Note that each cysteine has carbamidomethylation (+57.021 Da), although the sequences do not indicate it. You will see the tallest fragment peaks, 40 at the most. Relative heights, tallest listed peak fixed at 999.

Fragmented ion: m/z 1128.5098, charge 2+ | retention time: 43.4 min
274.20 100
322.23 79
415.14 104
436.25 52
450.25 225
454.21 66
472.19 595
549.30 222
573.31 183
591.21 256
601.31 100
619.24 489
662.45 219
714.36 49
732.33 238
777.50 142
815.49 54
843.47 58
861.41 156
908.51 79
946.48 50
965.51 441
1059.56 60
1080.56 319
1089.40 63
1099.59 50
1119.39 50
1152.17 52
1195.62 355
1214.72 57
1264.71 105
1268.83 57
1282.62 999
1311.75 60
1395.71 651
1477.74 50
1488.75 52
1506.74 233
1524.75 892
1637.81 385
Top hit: (pyro)-QSTDGFIELSDDGMDIVQFR - 99%
Modifications: cyclisation to pyroglutamate on the N-terminus
Formula: C97H146N24O36S
Explained intensity: 89%
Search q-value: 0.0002
Precursor neutral mass: 2255.005 Da
Order not shown by the fragments: Q1-D4, F19-R20
Peak labels:
274.20 100 ?
322.23 79 y2
415.14 104 b4
436.25 52 ?
450.25 225 y3
454.21 66 b5-18
472.19 595 b5
549.30 222 y4
573.31 183 ?
591.21 256 a6
601.31 100 b6-18
619.24 489 b6
662.45 219 y5
714.36 49 b7-18
732.33 238 b7
777.50 142 y6
815.49 54 ?
843.47 58 b8-18
861.41 156 b8
908.51 79 y7
946.48 50 a9
965.51 441 y8
1059.56 60 ?
1080.56 319 y9
1089.40 63 ?
1099.59 50 ?
1119.39 50 ?
1152.17 52 ?
1195.62 355 y10
1214.72 57 ?
1264.71 105 y11-18
1268.83 57 ?
1282.62 999 y11
1311.75 60 ?
1395.71 651 y12
1477.74 50 ?
1488.75 52 ?
1506.74 233 y13-18
1524.75 892 y13
1637.81 385 y14

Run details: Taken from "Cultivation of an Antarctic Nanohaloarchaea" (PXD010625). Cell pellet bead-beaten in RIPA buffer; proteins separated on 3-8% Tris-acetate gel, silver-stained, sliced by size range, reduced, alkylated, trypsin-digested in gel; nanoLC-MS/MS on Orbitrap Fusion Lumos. Sample details: run type: fraction series; organism: Candidatus Nanohaloarchaeum antarcticus with Halorubrum lacusprofundi (enrichment co-culture); material: cells (whole cell protein extract); extract: SDS-PAGE gel slice, in-gel trypsin digest; fraction: gel slice 52-95 kDa. The proteins were cleaved with trypsin. Analysis was carried out on Orbitrap Fusion Lumos. Expect fragment mass errors of up to 0.5 m/z.